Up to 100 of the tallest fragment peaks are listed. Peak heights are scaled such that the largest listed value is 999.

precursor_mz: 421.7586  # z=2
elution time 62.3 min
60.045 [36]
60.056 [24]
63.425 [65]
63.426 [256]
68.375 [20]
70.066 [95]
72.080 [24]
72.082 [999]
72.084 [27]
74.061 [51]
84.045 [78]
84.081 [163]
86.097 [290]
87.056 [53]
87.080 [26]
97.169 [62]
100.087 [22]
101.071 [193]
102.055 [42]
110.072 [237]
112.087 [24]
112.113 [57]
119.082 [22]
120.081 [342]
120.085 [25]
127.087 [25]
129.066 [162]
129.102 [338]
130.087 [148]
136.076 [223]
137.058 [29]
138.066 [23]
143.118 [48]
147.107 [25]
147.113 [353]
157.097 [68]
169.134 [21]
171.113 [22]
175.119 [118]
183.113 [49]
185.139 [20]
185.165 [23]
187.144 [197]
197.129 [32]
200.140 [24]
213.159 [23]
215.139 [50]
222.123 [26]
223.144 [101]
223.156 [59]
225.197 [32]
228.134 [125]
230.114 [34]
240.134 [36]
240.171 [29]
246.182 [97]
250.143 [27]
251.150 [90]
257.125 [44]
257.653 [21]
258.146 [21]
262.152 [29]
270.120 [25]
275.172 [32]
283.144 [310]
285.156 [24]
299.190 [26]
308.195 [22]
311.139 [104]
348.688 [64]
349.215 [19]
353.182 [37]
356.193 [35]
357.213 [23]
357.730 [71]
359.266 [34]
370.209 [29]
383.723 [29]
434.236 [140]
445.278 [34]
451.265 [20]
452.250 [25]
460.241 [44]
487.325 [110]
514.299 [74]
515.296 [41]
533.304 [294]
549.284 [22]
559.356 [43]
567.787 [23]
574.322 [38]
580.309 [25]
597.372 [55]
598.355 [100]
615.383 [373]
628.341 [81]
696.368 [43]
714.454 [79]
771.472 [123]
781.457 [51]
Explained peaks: 147.113 y(1), 246.182 y(2), 359.266 y(3), 487.325 y(4), 615.383 y(5), 308.195 y(5)(2+), 714.454 y(6), 357.730 y(6)(2+), 771.472 y(7), 129.066 b(2), 228.134 b(3), 356.193 b(4), 129.102 y(1)-H2O, 130.087 y(1)-NH3, 598.355 y(5)-NH3, 349.215 y(6)-NH3(2+), 580.309 b(6)-NH3, 101.071 a(2), 200.140 a(3), 285.156 internal GVQ, 370.209 internal QQL, 72.082 immonium V, 84.045 immonium Q-NH3, 84.081 immonium K-NH3, 86.097 immonium L/I
Best candidate: AGVQQLVK
Assignment confidence: confident
Formula: C37H67N11O11
Explained intensity: 46%
Bond coverage: 7 of 7
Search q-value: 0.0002
Precursor neutral mass: 841.503 Da
Residues the ladder does not order: none

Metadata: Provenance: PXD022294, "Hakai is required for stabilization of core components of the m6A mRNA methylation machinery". Source species: Drosophila melanogaster. Conditions of this sample: strain: S2R+; material: cells; genotype: control knockdown (lacZ dsRNA). The proteins underwent trypsin digestion. Measured on Q Exactive Plus (HCD).